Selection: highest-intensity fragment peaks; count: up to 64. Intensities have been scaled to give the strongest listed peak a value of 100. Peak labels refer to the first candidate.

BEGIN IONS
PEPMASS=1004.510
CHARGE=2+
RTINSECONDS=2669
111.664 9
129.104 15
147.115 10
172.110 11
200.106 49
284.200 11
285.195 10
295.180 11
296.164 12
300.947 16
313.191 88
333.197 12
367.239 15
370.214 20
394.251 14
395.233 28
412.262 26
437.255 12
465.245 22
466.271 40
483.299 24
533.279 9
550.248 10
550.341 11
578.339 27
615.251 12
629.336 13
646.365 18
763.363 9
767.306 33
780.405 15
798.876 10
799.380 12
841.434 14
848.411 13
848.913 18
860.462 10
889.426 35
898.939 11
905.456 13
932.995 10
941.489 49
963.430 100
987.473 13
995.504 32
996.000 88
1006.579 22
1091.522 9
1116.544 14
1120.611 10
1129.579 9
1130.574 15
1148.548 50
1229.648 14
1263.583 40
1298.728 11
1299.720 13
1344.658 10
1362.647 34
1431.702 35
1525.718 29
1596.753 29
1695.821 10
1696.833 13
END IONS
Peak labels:
ion	m/z
y1-H2O	129.10
y1	147.12
a2	172.11
b2	200.11
internal AIV	284.20
a3	285.20
b3-H2O	295.18
b3-NH3	296.16
b3	313.19
y2	333.20
b4-H2O	394.25
b4-NH3	395.23
b4	412.26
b5-NH3	466.27
b5	483.30
y4	550.25
b6-NH3	629.34
b6	646.37
y13 2+	763.36
y6	767.31
y14 2+	798.88
y14 2+ isotope	799.38
y15 2+	848.41
y15 2+ isotope	848.91
b8	860.46
y8	963.43
parent-H2O 2+	995.50
parent-NH3 2+	996.00
y9	1091.52
y10	1148.55
y11	1263.58
b13	1298.73
b13 isotope	1299.72
y12	1362.65
y13	1525.72
y14	1596.75
y15	1695.82
y15 isotope	1696.83
Proposed sequence: QAIVAYVDGKPVGC(+57.02)GC(+57.02)WK
Match confidence: almost certain
Other candidates: none close
Explained intensity: 69%; Bond coverage: 14 of 17; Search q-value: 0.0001; From protein: GNAT family N-acetyltransferase (RAK27_09285, A0AAW9K302); Residues: 48-65; Order not shown by the fragments: Q1-A2, P11-V12, G15-C16

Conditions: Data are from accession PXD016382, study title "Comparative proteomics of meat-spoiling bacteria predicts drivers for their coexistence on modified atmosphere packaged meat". Experimental condition: material: bacterial cells; medium: meat simulation medium; time: exponential growth phase. Digestion was done with trypsin. Spectra were recorded on Q Exactive HF-X using HCD fragmentation.